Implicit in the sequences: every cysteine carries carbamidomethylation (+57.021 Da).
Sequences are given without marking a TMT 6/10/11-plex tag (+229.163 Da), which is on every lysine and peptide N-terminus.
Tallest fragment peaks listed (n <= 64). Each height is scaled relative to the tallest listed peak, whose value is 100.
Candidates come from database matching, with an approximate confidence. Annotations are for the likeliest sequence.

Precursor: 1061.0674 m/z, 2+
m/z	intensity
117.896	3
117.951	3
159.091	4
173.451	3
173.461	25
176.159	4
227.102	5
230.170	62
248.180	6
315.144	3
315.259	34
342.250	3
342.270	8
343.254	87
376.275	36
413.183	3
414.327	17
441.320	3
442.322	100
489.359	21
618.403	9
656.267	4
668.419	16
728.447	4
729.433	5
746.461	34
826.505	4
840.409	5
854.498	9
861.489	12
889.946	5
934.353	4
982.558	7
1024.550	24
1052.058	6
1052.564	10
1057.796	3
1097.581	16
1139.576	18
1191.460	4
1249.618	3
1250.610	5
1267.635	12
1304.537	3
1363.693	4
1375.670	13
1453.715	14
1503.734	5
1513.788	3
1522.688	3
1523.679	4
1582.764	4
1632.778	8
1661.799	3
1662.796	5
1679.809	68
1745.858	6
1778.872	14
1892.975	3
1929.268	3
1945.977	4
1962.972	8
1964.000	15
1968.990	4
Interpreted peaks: 442.322 is b2+, 343.254 is b1+, 1679.809 is y11+, 230.170 is whole tag, 376.275 is y1+, 315.259 is a1+, 746.461 is y4+, 1024.550 is y6+, 489.359 is y2+, 1139.576 is y7+, 414.327 is a2+, 668.419 is b4+, 1097.581 is b7+, 1453.715 is y9+, 1778.872 is y12+, 1375.670 is b9+, 861.489 is y5+, 1267.635 is y8+, 1052.564 is parent-H2O++ isotope, 618.403 is y3+, 854.498 is b5+, 1632.778 is b11+, 982.558 is b6+, 1745.858 is b12+, 1052.058 is parent-H2O++, 729.433 is y4-NH3+, 889.946 is y12++, 227.102 is PE internal, 840.409 is y11++, 1662.796 is y11-NH3+, 1250.610 is y8-NH3+, 1503.734 is b10+, 656.267 is PEWQD internal, 728.447 is y4-H2O+, 826.505 is a5+, 1582.764 is y10+, 159.091 is imm. W, 413.183 is PEW internal, 1249.618 is y8-H2O+, 1661.799 is y11-H2O+, 315.144 is WQ internal
First choice: IVPEWQDYDQEIK
Confidence in the match: 99%
Precursor mass error: +0.3 ppm; Bond coverage: 12 of 12; Source protein: UDP-glucose:glycoprotein glucosyltransferase 1 (UGGT1, Q9NYU2); Position in protein: 1509-1521; Species: Homo sapiens; Precursor neutral mass: 2120.120 Da; Residues whose order the peaks leave open: none

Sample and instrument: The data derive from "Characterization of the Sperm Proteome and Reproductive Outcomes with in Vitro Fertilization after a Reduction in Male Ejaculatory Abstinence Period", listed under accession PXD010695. In terms of species, the sample is from Homo sapiens. Proteins were cut into peptides with trypsin. Recorded with HCD fragmentation (instrument: Orbitrap Fusion).